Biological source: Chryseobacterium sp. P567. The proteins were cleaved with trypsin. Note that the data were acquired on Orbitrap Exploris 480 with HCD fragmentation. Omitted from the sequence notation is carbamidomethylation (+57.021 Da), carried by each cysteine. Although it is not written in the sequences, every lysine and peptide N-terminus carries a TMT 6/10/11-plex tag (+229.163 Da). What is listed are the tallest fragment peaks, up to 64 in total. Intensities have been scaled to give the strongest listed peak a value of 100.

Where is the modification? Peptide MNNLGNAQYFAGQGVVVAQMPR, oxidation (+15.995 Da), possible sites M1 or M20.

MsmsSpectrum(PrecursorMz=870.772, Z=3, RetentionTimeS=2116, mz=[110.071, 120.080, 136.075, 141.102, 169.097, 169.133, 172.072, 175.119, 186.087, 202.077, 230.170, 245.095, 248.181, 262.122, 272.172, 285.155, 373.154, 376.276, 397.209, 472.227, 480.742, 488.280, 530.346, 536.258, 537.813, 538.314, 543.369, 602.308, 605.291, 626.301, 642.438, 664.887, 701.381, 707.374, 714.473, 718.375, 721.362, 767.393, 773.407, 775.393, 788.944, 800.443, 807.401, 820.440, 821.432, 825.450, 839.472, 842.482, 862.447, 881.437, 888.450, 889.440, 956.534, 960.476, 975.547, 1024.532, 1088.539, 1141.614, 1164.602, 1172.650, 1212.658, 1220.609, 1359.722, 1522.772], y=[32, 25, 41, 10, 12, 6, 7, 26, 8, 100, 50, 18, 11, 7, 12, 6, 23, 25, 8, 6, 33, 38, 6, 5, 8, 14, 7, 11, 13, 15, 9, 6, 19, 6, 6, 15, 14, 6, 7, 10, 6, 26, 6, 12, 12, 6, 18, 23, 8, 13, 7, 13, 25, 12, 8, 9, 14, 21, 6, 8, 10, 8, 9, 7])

M1, not M20, is consistent with y7 at 800.443, y9 at 956.534 and y11 at 1141.614. Modified at M1: M[Oxidation]NNLGNAQYFAGQGVVVAQMPR.

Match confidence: secure
Matched peaks: imm(F) at 120.080 | imm(Y) at 136.075 | y1 at 175.119 | intact tag at 230.170 | y2 at 272.172 | internal-NLG at 285.155 | y5 at 602.308 | b3 at 605.291 | y6 at 701.381 | b4 at 718.375 | b5 at 775.393 | y7 at 800.443 | b6 at 889.440 | y9 at 956.534 | b7 at 960.476 | b8-64 at 1024.532 | b8 at 1088.539 | y11 at 1141.614 | y12 at 1212.658 | y13 at 1359.722 | y14 at 1522.772